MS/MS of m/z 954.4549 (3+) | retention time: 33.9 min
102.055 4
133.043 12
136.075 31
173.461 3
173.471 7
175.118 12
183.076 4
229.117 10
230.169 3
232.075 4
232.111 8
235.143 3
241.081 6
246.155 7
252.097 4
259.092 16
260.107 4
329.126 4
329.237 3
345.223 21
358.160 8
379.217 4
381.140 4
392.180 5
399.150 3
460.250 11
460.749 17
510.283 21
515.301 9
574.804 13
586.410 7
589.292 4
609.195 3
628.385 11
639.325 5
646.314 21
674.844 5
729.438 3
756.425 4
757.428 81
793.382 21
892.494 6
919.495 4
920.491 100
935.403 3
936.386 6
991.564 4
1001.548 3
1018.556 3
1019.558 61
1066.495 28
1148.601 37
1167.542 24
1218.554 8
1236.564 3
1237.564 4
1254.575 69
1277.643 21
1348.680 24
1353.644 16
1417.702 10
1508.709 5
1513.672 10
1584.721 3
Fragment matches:
- y1, 175.118
- y2, 246.155
- y3, 345.223
- y4, 460.250
- y5, 589.292
- y6, 646.314
- y7, 793.382
- y9, 1066.495
- y10, 1167.542
- y11, 1254.575
- y12, 1353.644
- y13, 1513.672
- y14, 1584.721
- b1, 329.237
- b3, 515.301
- b4, 628.385
- b5, 757.428
- b6, 920.491
- b7, 1019.558
- b8, 1148.601
- b9, 1277.643
- b10, 1348.680
- b11, 1508.709
- y8-H2O, 935.403
- y8-NH3, 936.386
- y11-H2O, 1236.564
- b7-H2O, 1001.548
- a6, 892.494
- a7, 991.564
- int. VE, 229.117
- int. AC[Carbamidomethyl], 232.075
- int. C[Carbamidomethyl]V-CO, 232.111
- int. EE-H2O, 241.081
- int. EE, 259.092
- int. C[Carbamidomethyl]V, 260.107
- int. VEE, 358.160
- int. EYV, 392.180
- immonium E, 102.055
- immonium C(cam), 133.043
- immonium Y, 136.075
- cleaved tag, 230.169
- y11-H2O iso1, 1237.564
ID: [TMT6plex]-VGELEYVEEAC[Carbamidomethyl]VSTIC[Carbamidomethyl]FGEDVAR (0.99)
Molecular formula: C120[13C]4H194N29[15N]O43S2; Intensity explained: 84%; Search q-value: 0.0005; Source protein: ATP phosphoribosyltransferase (CTHT_0031930, G0S4W7); Location: 65-87; Measured neutral mass: 2860.343 Da; Residues the ladder does not order: G2-E3, I15-C16

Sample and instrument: Taxon: Thermochaetoides thermophila. Sample details: strain: CGMCC 3.17990; material: mycelium; medium: CCM medium; time: 3 days growth; temperature: 30, 50 and 55 °C mixed in one TMT set; fraction: 5. The proteins underwent trypsin digestion. Fragmentation: HCD; instrument: Q Exactive Plus.